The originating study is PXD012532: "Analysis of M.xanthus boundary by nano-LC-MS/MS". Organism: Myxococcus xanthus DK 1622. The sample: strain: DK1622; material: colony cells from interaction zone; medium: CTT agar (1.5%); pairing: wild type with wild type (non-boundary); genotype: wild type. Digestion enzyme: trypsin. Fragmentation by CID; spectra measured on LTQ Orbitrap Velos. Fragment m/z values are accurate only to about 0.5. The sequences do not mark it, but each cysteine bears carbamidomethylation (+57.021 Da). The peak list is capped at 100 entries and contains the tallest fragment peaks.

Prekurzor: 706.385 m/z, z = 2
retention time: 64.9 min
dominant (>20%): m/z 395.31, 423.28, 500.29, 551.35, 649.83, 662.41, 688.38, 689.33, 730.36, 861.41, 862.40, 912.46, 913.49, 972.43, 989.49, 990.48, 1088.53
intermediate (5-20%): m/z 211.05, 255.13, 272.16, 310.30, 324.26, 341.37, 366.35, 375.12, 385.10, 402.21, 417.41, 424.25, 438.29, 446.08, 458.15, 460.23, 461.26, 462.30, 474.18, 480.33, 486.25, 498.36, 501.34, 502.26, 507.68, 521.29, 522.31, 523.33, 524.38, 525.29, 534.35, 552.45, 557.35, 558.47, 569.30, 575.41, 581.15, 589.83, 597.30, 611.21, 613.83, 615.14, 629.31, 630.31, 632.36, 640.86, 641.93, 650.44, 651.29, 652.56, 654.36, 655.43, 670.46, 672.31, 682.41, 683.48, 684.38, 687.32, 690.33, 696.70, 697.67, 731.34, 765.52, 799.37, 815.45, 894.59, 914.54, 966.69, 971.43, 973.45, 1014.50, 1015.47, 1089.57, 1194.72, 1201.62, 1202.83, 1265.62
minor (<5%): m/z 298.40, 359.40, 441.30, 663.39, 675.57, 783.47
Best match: LPLVQMTEPNAAK, confident
Explained intensity: 52% | Backbone bonds with an ion: 10 of 12 | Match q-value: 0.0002 | Source protein: 4-hydroxy-tetrahydrodipicolinate synthase (dapA, Q1CZV8) | Location: 270-282 | Precursor neutral mass: 1410.755 Da | Order not shown by the fragments: P9-A11
Marked peaks:
989.49  y9
861.41  y8
500.29  y5
649.83  y12^2
1088.53  y10
730.36  y7
990.48  y9 isotope
862.40  y8 isotope
972.43  y9-NH3
551.35  b5
912.46  b8
423.28  b4
395.31  a4
629.31  y6
682.41  b6
1201.62  y11
1089.57  y10 isotope
324.26  b3
501.34  y5 isotope
211.05  b2
731.34  y7 isotope
973.45  y9-NH3 isotope
683.48  b6 isotope
630.31  y6 isotope
971.43  y9-H2O
1265.62  b12
552.45  b5 isotope
765.52  b7-H2O
424.25  b4 isotope
654.36  a6
1194.72  b11
272.16  y3-NH3
534.35  b5-NH3
783.47  b7